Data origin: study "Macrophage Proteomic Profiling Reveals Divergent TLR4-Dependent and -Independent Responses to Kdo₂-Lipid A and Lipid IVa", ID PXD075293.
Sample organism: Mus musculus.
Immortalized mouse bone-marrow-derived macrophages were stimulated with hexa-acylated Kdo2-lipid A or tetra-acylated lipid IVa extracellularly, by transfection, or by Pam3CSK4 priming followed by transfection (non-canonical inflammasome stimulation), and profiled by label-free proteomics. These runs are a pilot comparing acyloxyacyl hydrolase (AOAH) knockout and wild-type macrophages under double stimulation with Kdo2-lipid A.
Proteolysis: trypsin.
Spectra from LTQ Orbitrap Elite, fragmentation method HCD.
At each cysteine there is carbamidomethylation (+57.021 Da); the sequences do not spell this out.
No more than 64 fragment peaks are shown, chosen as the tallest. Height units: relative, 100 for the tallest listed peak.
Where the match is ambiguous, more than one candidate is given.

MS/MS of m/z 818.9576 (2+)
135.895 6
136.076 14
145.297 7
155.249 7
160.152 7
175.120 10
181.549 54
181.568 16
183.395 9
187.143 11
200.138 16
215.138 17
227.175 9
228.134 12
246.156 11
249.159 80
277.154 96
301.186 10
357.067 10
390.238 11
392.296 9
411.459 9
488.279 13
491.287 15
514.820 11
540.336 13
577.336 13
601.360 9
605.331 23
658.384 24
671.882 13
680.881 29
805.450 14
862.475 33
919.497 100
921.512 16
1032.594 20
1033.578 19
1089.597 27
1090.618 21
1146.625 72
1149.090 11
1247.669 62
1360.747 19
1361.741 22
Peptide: YIITGGLGGFGLELAR
Assignment confidence: 99%
PTMs: none
Elemental formula: C76H121N19O21
Calculated mass: 1635.8984 Da
Bond coverage: 13 of 15
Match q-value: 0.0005
Species: Mus musculus
Cleavage: one end was not made by the enzyme
Residues whose order the peaks leave open: Y1-I2, E13-L14
Assignments:
ion	m/z
immonium Y	136.076
y1	175.120
internal IT-CO	187.143
internal IT	215.138
internal II	227.175
internal GGL	228.134
y2	246.156
a2	249.159
b2	277.154
b3	390.238
y4	488.279
b4	491.287
a6	577.336
y5	601.360
b6	605.331
y6	658.384
y14-H2O++	671.882
y14++	680.881
y7	805.450
y8	862.475
y9	919.497
y10	1032.594
y11	1089.597
y12	1146.625
y13	1247.669
y14	1360.747
y14 isotope	1361.741